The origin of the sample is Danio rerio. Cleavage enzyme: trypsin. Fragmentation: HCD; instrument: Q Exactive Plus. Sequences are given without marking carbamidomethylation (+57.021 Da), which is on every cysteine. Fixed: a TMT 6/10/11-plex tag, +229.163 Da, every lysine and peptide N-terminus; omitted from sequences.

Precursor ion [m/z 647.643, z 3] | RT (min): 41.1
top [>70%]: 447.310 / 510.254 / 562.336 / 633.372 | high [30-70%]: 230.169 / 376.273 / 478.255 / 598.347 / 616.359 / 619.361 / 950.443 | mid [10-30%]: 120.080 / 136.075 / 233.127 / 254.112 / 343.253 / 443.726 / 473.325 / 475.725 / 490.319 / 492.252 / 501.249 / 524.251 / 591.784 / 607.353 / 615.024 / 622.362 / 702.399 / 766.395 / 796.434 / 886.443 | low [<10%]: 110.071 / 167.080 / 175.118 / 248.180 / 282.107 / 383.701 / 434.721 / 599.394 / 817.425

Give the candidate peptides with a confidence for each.
LFEM[+15.9949]DS[+79.9663]PYADAK (99%)

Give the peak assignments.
{"imm. F": 120.08, "imm. Y": 136.08, "intact tag": 230.17, "b1": 343.25, "y1": 376.27, "y2": 447.31, "b2": 490.32, "y3": 562.34, "b3": 619.36, "y4": 633.37, "b4-CH4SO": 702.40, "b4": 766.40, "y5": 796.43, "b5-CH4SO": 817.43, "b6-H3PO4": 950.44}

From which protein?
mRNA cap guanine-N(7) methyltransferase (rnmt, Q1MTD3), residues 8 to 19.

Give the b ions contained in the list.
b1, b2, b3 and b4.

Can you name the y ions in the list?
y1, y2, y3, y4 and y5.

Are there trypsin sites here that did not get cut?
None were missed.